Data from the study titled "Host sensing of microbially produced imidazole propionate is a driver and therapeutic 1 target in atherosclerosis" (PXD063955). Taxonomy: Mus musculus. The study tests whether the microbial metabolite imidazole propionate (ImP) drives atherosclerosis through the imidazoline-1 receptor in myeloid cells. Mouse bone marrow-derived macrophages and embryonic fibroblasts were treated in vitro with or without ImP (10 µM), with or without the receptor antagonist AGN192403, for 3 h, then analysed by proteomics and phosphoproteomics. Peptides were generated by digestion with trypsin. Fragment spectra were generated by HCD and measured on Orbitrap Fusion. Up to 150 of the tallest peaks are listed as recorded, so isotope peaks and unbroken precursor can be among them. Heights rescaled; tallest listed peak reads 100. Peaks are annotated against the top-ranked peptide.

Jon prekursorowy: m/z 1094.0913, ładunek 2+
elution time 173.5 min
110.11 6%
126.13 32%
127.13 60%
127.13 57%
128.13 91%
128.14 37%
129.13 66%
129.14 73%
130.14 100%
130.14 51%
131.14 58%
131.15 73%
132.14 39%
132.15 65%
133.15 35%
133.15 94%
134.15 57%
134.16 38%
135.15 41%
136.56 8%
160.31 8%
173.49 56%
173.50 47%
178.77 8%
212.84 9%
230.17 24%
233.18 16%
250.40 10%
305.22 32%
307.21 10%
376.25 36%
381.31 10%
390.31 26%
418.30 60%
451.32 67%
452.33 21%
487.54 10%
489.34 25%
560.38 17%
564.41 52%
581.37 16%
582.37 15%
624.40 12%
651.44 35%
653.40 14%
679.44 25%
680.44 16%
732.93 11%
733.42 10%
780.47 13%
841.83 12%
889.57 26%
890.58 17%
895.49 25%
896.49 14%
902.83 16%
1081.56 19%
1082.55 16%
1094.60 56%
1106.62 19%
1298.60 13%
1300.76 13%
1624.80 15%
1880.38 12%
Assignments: [(451.32, "y1 +K[TMTpro]"), (564.41, "y2 +I"), (679.44, "y3 +D"), (889.57, "y5 +PI"), (1106.62, "y7 +GC[Carbamidomethyl]"), (418.30, "b1 +[TMTpro]-L"), (581.37, "b2 +Y"), (780.47, "b4 +AQ"), (895.49, "b5 +D"), (1081.56, "b7 +AD"), (1298.60, "b9 +GC[Carbamidomethyl]"), (390.31, "a1"), (624.40, "a3"), (305.22, "intact tag"), (126.13, "reporter ion"), (127.13, "reporter ion"), (127.13, "reporter ion"), (128.13, "reporter ion"), (128.14, "reporter ion"), (129.13, "reporter ion"), (129.14, "reporter ion"), (130.14, "reporter ion"), (130.14, "reporter ion"), (131.14, "reporter ion"), (131.15, "reporter ion"), (132.14, "reporter ion"), (132.15, "reporter ion"), (133.15, "reporter ion"), (133.15, "reporter ion"), (134.15, "reporter ion"), (134.16, "reporter ion"), (135.15, "reporter ion"), (452.33, "y1+i"), (680.44, "y3+i"), (890.58, "y5+i"), (896.49, "b5+i")]
Candidates, best first: {"[TMTpro]-LYAQDADGC[Carbamidomethyl]PIDIK[TMTpro]": "90%"}
Molecular formula: C84[13C]14H157N19[15N]4O30S | Error: +6.5 ppm | Explained intensity: 75% | Bond coverage: 9 of 13 | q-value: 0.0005